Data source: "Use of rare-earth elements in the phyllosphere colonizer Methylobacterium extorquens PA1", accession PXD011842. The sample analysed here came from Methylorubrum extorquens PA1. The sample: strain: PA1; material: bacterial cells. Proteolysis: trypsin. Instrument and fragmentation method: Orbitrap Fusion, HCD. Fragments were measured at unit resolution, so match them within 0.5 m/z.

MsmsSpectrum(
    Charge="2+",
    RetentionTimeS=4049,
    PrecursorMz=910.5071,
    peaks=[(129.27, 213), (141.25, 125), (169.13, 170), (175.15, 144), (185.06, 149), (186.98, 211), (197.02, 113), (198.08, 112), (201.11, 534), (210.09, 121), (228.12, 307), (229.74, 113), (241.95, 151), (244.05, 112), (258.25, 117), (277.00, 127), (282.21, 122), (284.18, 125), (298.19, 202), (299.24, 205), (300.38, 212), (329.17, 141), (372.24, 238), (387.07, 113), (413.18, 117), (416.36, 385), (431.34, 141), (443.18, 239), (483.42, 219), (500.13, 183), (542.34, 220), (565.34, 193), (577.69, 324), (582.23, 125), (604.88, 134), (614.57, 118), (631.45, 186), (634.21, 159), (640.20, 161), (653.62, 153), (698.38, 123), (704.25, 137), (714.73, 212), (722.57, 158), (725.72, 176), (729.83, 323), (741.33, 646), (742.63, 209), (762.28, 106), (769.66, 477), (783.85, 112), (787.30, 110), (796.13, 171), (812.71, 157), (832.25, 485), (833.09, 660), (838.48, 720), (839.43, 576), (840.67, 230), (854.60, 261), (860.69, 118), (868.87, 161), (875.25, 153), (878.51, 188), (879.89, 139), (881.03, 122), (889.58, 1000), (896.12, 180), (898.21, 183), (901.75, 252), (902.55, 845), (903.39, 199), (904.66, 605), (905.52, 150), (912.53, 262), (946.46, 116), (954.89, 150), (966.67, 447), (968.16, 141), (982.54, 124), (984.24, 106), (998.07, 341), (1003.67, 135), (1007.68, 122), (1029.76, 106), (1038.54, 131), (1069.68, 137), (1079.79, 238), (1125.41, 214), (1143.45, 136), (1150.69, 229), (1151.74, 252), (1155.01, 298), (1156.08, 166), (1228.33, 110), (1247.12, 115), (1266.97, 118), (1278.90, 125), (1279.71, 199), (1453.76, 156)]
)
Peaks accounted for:
175.15	y1
416.36	y4
838.48	y8
966.67	y9
1150.69	y11
1278.90	y12
640.20	y12++
228.12	b2
299.24	b3
413.18	b4
542.34	b5
854.60	b8
982.54	b9
210.09	b2-H2O
129.27	a1
741.33	b7 or y7
1079.79	y10 or b10
901.75	p-H2O++
Match: [+43.0058]-LAANEQALKPLPDAVAR
Match probability: 0.80